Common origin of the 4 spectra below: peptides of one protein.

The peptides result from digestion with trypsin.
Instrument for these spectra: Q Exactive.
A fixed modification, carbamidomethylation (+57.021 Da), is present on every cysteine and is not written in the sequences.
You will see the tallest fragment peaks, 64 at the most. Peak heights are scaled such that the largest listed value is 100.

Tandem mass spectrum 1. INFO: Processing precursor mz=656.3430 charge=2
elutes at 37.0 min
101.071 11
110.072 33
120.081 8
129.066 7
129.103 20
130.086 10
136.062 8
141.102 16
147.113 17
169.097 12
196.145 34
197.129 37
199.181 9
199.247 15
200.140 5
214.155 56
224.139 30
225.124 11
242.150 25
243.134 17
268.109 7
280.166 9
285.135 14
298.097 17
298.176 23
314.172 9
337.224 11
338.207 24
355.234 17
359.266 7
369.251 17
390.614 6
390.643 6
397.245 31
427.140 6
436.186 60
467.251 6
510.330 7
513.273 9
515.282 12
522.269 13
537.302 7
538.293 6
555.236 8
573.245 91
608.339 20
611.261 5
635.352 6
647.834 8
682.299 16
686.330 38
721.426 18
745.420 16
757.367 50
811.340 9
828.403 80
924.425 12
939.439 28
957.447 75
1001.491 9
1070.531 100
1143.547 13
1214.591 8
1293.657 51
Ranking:
#1 QLLEAALHCEK - 0.99
Annotation: a1 (101.071), imm H (110.072), y1-H2O (129.103), y1-NH3 (130.086), y1 (147.113), a2 (214.155), b2-H2O (224.139), b2-NH3 (225.124), b2 (242.150), LE internal (243.134), HC internal (298.097), LEA internal (314.172), b3-H2O (337.224), b3-NH3 (338.207), b3 (355.234), HCE internal (427.140), y3 (436.186), b4-NH3 (467.251), b5-H2O (537.302), b5-NH3 (538.293), y4-H2O (555.236), y4 (573.245), b6-H2O (608.339), prec-NH3++ (647.834), y5 (686.330), b7-H2O (721.426), y6 (757.367), y7 (828.403), y8-H2O (939.439), y8 (957.447), y9 (1070.531)

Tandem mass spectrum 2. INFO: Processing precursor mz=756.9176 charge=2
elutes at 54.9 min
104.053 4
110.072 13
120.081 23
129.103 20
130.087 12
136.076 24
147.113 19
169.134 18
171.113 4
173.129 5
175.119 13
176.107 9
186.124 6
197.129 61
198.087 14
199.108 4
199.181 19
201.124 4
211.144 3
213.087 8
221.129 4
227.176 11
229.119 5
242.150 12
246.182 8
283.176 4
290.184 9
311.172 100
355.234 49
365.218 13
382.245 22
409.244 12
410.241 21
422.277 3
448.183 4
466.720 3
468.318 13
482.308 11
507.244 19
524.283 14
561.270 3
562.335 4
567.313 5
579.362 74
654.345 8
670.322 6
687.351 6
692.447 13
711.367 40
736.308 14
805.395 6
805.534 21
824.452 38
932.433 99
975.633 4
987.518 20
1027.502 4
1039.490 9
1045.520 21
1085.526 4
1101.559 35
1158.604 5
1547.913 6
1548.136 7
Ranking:
#1 IIQLLPVNDSGTDK - 0.99
Annotation: y1-H2O (129.103), y1-NH3 (130.087), y1 (147.113), a2 (199.181), b2 (227.176), PVN internal (311.172), b3 (355.234), y9++ (466.720), b4 (468.318), y5 (507.244), y7 (736.308), y9 (932.433), y10-H2O (1027.502), y10 (1045.520), y11 (1158.604)

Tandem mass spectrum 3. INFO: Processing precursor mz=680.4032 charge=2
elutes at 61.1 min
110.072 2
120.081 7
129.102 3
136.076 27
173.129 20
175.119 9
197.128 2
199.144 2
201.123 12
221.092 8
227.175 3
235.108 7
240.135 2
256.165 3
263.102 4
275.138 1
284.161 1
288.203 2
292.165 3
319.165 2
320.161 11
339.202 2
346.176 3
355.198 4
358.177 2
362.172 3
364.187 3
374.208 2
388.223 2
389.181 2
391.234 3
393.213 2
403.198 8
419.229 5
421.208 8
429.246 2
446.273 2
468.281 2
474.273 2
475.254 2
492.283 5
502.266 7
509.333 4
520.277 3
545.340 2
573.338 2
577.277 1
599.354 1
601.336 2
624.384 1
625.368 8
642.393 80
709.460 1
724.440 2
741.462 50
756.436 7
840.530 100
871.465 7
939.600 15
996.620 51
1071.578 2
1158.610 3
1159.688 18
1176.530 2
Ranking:
#1 SLYGVVVPVSALR - 0.99
Annotation: imm Y (136.076), a2 (173.129), y1 (175.119), VP internal (197.128), VV internal (199.144), b2 (201.123), YG internal (221.092), GVV internal (256.165), PVS internal (284.161), y2 (288.203), YGV internal (320.161), b3-H2O (346.176), PVSA internal (355.198), b3 (364.187), a4 (393.213), b4-H2O (403.198), YGVV internal (419.229), b4 (421.208), y4-NH3 (429.246), y4 (446.273), PVSAL internal (468.281), a5 (492.283), b5-H2O (502.266), b5 (520.277), y5 (545.340), b6-H2O (601.336), y6-H2O (624.384), y6-NH3 (625.368), y6 (642.393), y7-NH3 (724.440), y7 (741.462), y8 (840.530), y9 (939.600), y10 (996.620), y11 (1159.688)

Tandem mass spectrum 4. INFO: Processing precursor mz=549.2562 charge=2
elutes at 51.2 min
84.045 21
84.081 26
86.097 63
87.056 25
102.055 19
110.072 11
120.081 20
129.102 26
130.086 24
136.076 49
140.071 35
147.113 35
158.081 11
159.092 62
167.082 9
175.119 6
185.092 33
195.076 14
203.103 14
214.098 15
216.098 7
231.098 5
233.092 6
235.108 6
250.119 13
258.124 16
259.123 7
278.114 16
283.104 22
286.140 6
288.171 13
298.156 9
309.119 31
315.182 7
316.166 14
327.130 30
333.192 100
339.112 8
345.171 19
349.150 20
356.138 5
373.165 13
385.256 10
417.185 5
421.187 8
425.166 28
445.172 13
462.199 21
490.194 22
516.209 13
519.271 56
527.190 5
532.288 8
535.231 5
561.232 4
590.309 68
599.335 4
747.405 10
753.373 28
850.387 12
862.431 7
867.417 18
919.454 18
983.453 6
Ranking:
#1 ETNYAWWK - 0.99
Annotation: imm E-H2O (84.045), imm K-NH3 (84.081), imm N (87.056), a1 (102.055), y1-H2O (129.102), y1-NH3 (130.086), imm Y (136.076), y1 (147.113), imm W (159.092), a2 (203.103), TN internal (216.098), b2 (231.098), YA internal (235.108), NY-CO internal (250.119), AW internal (258.124), NY internal (278.114), y2-H2O (315.182), y2-NH3 (316.166), b3-H2O (327.130), y2 (333.192), WW-CO internal (345.171), NYA internal (349.150), WW internal (373.165), YAW internal (421.187), b4-H2O (490.194), y3 (519.271), NYAW internal (535.231), b5-H2O (561.232), y4 (590.309), y5 (753.373), y6-NH3 (850.387), y6 (867.417)

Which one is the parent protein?
4-alpha-glucanotransferase (FUT82_07830, A0A0B7GU09, Treponema phagedenis).

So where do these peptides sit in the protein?
SLYGVVVPVSALR (9-21), IIQLLPVNDSGTDK (48-61), QLLEAALHCEK (206-216), ETNYAWWK (275-282).

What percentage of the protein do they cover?
Out of 682 residues, 46; that is 7%.